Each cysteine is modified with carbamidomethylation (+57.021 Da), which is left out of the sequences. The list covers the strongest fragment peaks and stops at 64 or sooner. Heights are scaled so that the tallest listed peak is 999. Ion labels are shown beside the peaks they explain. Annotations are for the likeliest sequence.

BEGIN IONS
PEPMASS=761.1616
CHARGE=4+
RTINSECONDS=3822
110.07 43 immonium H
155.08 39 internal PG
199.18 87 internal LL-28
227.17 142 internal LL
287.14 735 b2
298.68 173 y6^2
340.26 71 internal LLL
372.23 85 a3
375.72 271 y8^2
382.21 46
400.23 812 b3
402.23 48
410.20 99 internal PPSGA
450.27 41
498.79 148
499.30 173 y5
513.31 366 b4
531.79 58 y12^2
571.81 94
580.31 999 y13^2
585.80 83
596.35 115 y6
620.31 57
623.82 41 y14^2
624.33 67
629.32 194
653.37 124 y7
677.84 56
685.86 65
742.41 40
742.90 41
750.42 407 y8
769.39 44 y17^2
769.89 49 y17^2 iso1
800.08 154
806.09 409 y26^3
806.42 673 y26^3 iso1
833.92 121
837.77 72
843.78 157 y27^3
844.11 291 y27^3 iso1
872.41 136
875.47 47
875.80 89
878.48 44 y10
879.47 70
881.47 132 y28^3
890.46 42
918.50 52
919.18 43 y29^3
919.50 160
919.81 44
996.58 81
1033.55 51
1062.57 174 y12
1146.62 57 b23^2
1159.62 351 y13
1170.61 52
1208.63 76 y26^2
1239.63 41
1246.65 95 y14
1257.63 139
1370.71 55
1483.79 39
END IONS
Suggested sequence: [Acetyl]-MLLLLPEAGRPALSPGHSPPSGAPGPPAGVR - high, 90%
Modified residues: acetylation on the N-terminus; Monoisotopic mass: 3040.6280 Da; Precursor error: -3.5 ppm; Protein match: von Willebrand factor C and EGF domain-containing protein (VWCE, Q96DN2); Precursor neutral mass: 3040.617 Da; Order not shown by the fragments: M1-L2, P6-S14, P15-H17, P20-S21, G22-A23, P27-R31

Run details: The biological material was derived from Homo sapiens. The digesting enzyme was trypsin. Fragmentation = HCD.